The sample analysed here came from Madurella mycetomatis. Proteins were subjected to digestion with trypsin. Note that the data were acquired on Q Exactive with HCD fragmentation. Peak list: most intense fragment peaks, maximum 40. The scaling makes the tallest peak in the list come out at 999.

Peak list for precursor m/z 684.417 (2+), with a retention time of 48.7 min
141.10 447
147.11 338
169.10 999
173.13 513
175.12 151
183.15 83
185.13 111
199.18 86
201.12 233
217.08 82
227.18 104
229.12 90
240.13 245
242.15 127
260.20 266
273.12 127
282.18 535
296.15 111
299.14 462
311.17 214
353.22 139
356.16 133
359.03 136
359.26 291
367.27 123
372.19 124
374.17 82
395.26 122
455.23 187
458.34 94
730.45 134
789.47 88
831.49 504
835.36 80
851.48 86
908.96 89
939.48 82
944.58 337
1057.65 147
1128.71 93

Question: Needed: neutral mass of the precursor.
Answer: 1366.819 Da, calculated as (m/z − 1.00728) × 2.

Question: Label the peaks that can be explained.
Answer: y1 +K = 147.11, y2 +L = 260.20, y3 +V = 359.26, y4 +V = 458.34, y7 +GNT = 730.45, y8 +T = 831.49, y9 +I = 944.58, y10 +L = 1057.65, y11 +A = 1128.71, b3 +AAP = 240.13, b4 +A = 311.17, internal TGN = 273.12, internal PAL = 282.18, internal APAL = 353.22, internal GNTV = 372.19, internal TGNT = 374.17, internal PALI = 395.26

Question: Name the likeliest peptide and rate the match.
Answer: AAPALITGNTVVLK [0.99]

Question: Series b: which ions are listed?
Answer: b3 and b4.